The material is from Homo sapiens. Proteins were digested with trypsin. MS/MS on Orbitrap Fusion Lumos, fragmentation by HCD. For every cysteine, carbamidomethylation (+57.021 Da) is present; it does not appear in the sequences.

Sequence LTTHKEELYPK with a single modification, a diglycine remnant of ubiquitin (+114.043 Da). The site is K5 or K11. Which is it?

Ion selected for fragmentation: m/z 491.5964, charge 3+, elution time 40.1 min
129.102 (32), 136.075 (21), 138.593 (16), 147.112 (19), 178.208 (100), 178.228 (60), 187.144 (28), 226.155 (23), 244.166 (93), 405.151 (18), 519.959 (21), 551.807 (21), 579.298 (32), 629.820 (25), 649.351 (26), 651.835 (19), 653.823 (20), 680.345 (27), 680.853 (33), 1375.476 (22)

y1+ at 147.112, y2+ at 244.166 and y5+ at 649.351 can be matched with the modification on K5, but not with it on K11. The modification lies on K5, hence LTTHK[+114.0429]EELYPK.

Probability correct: 99%
Matched peaks:
m/z 129.102: y1-H2O+
m/z 136.075: Y immonium
m/z 147.112: y1+
m/z 187.144: a2+
m/z 226.155: y2-H2O+
m/z 244.166: y2+
m/z 579.298: y8++
m/z 629.820: y9++
m/z 649.351: y5+
m/z 680.345: y10++
m/z 680.853: y10++ isotope